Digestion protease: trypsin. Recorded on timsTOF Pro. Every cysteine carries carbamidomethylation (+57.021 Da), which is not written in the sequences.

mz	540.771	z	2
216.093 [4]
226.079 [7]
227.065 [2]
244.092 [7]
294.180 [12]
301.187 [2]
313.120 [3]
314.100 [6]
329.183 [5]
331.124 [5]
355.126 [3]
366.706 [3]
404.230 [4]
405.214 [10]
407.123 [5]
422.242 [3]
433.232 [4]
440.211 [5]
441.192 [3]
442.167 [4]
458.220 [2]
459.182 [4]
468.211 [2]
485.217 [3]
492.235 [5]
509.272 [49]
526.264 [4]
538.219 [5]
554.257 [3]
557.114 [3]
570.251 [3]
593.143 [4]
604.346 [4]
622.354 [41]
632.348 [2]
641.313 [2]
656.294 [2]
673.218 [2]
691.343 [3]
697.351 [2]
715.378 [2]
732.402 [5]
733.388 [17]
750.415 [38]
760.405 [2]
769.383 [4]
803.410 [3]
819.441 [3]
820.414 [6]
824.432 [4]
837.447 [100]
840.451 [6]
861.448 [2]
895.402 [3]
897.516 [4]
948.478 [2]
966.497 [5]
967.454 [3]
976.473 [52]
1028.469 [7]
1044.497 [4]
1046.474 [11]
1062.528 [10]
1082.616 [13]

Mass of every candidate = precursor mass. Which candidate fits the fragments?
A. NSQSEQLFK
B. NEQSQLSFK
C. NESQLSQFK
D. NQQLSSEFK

NESQLSQFK, choice C. b and y ions with a match: 2 for A, 6 for B, 10 for C and 2 for D.

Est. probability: 0.99
Fragment ions: 226.079 is b2-18, 227.065 is b2-17, 244.092 is b2, 294.180 is y2, 314.100 is b3-17, 329.183 is int SQL, 331.124 is b3, 366.706 is y6-18^2, 404.230 is y3-18, 405.214 is y3-17, 422.242 is y3, 459.182 is b4, 509.272 is y4, 554.257 is b5-18, 604.346 is y5-18, 622.354 is y5, 732.402 is y6-18, 733.388 is y6-17, 750.415 is y6, 819.441 is y7-18, 820.414 is y7-17, 837.447 is y7, 948.478 is y8-18, 966.497 is y8